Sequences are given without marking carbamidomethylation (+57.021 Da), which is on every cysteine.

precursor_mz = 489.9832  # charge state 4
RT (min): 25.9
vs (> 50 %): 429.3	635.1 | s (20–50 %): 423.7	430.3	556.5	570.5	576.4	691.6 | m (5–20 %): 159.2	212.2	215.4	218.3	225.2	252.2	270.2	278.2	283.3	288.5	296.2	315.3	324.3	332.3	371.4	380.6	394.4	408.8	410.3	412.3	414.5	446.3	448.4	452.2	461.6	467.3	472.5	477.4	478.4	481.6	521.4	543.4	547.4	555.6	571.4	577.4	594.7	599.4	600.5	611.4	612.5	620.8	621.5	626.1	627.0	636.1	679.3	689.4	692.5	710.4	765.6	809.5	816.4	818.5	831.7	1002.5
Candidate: ASHNGPDHWHELFPNAK (prob. 0.99)
PTMs: none; Elemental formula: C88H121N27O25; Theoretical neutral mass: 1955.9027 Da; Bond coverage: 13 of 16; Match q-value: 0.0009; Species: Homo sapiens; Observed mass: 1955.904 Da; Order not shown by the fragments: A1-S2, P6-D7, A16-K17
Peak annotations:
immonium W: 159.2
y4 2+: 215.4
y2: 218.3
b3-H2O: 278.2
b3: 296.2
y3: 332.3
b8 2+: 408.8
b4: 410.3
y4: 429.3
y4 isotope: 430.3
b5: 467.3
b10 2+: 570.5
y5: 576.4
y5 isotope: 577.4
y15 3+: 600.5
b11 2+: 635.1
b7: 679.3
y6: 689.4
b12 2+: 691.6
b8: 816.4
y7: 818.5
y14 2+: 831.7
b9: 1002.5

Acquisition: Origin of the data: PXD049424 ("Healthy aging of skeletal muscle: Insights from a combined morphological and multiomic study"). Organism: Homo sapiens. Label-free proteomic profiling of healthy human skeletal muscle biopsies from two groups, to describe molecular differences in muscle under physiological conditions. The proteomes of the two groups were compared as part of a combined morphological, transcriptomic and proteomic study. Conditions of this sample: material: skeletal muscle biopsy; clinical group: healthy (no neuromuscular disorder); extract: whole tissue protein lysate, tryptic digest. The protein sample was treated with trypsin for digestion. Run on Orbitrap Fusion Lumos, fragmented with HCD. The fragment scans are low resolution (about ±0.5 m/z).